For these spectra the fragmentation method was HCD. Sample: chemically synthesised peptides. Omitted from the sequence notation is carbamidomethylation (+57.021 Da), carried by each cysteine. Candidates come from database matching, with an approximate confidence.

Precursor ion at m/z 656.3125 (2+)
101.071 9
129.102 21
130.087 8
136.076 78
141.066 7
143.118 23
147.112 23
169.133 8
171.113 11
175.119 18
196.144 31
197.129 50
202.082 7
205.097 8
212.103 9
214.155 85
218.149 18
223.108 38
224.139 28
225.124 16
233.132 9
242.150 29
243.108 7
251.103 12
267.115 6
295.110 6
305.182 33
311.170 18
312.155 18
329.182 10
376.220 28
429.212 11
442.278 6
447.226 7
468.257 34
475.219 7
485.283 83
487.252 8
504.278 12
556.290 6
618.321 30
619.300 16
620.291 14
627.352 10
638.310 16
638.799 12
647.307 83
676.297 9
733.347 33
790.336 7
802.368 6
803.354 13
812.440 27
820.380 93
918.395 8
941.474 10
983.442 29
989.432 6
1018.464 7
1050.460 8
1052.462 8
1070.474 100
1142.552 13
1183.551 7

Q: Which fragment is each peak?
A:
  147.11 y1 +K
  218.15 y2 +A
  305.18 y3 +S
  376.22 y4 +A
  504.28 y5 +Q
  618.32 y6 +N
  733.35 y7 +D
  820.38 y8 +S
  983.44 y9 +Y
  1070.47 y10 +S
  1183.55 y11 +L
  242.15 b2 +QL
  329.18 b3 +S
  129.10 y1-18
  130.09 y1-17
  487.25 y5-17
  802.37 y8-18
  803.35 y8-17
  1052.46 y10-18
  224.14 b2-18
  225.12 b2-17
  311.17 b3-18
  312.16 b3-17
  475.22 b4-17
  676.30 b6-18
  790.34 b7-18
  918.40 b8-18
  989.43 b9-18
  101.07 a1
  214.16 a2
  647.31 parent-18^2+
  223.11 internal SY-28
  243.11 internal NQ
  251.10 internal SY
  136.08 imm. Y

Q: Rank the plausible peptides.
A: QLSYSDNQASAK (firm)

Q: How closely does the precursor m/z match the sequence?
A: The theoretical value, m/z 656.3124, yields a relative error of +0.1 ppm.

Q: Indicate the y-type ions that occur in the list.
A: y1, y2, y3, y4, y5, y6, y7, y8, y9, y10 and y11.